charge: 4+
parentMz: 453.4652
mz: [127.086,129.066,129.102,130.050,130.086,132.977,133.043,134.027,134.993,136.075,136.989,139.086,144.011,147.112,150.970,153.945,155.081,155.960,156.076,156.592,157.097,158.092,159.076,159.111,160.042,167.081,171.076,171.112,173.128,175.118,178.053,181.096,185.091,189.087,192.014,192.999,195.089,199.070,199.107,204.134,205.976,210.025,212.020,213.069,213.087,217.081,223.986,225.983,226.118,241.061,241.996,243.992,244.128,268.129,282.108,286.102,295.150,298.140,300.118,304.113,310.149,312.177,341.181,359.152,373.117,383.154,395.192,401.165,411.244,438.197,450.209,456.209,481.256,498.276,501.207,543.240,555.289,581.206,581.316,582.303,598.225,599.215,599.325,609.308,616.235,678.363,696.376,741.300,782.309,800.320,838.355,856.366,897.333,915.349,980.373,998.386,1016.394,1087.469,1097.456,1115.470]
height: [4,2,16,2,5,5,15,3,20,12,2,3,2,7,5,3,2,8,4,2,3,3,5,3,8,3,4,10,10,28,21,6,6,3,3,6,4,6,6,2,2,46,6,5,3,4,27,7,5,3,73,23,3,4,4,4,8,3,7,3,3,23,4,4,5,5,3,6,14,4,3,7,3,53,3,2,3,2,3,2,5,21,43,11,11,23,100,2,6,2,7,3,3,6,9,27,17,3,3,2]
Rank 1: C[+57.0215]PDKDPSDTVPTSVHR, probability 99%
Mods: carbamidomethylation on C1
Chemical formula: C74H119N23O28S
Mass error: +0.1 ppm
Precursor neutral mass: 1809.832 Da
Order not fixed by the main ion series: C1-D3, P6-S7
Ions assigned:
175.118	y1
312.177	y2
156.592	y2++
411.244	y3
498.276	y4
599.325	y5
696.376	y6
373.117	b3
501.207	b4
616.235	b5
800.320	b7
915.349	b8
1016.394	b9
1115.470	b10
158.092	y1-NH3
295.150	y2-NH3
581.316	y5-H2O
582.303	y5-NH3
678.363	y6-H2O
598.225	b5-H2O
599.215	b5-NH3
782.309	b7-H2O
897.333	b8-H2O
998.386	b9-H2O
1097.456	b10-H2O
133.043	a1
1087.469	a10
157.097	internal-PS-CO
167.081	internal-PS-H2O
171.076	internal-TS-H2O
171.112	internal-PT-CO
181.096	internal-PT-H2O
185.091	internal-PS
189.087	internal-TS
199.070	internal-DT-H2O
199.107	internal-PT
213.087	internal-PD
217.081	internal-DT
244.128	internal-DK
282.108	internal-DPS-H2O
286.102	internal-SDT-H2O
300.118	internal-DPS
304.113	internal-SDT
341.181	internal-PDK
359.152	internal-DKD
401.165	internal-PSDT
456.209	internal-PDKD

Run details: The sample is from Homo sapiens. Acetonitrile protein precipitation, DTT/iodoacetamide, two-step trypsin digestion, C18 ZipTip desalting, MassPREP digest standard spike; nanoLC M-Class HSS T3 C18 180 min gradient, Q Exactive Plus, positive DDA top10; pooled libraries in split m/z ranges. Conditions of this sample: material: eccrine sweat; clinical group: healthy. Enzymatic digestion was performed using trypsin. Instrument = Q Exactive Plus. The peak lists were processed by MaxQuant, which moves fragments of known charge to their 1+ m/z.